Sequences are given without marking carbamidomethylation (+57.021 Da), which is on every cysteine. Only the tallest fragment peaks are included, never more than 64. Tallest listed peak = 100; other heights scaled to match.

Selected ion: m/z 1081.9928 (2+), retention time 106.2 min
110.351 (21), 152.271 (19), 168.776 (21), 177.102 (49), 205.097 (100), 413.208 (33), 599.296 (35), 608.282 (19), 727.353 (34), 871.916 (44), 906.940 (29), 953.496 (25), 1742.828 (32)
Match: GFESPSDNSSAMLLQWHEK 0.90
Formula: C94H139N25O32S | Theoretical neutral mass: 2161.9739 Da | Error: -1.3 ppm | Explained intensity: 71% | Taxon: Homo sapiens | Observed mass: 2161.971 Da | Stretches of unproven order: G1-F2, E3-S4, P5-L14, H17-K19
Fragment ions: y3+ 413.208; y4+ 599.296; y5+ 727.353; y15+ 1742.828; y15++ 871.916; b2+ 205.097; a2+ 177.102

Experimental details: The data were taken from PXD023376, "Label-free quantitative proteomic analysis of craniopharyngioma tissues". Sample species: Homo sapiens. Digestion protease: trypsin. MS/MS on Q Exactive Plus, fragmentation by HCD.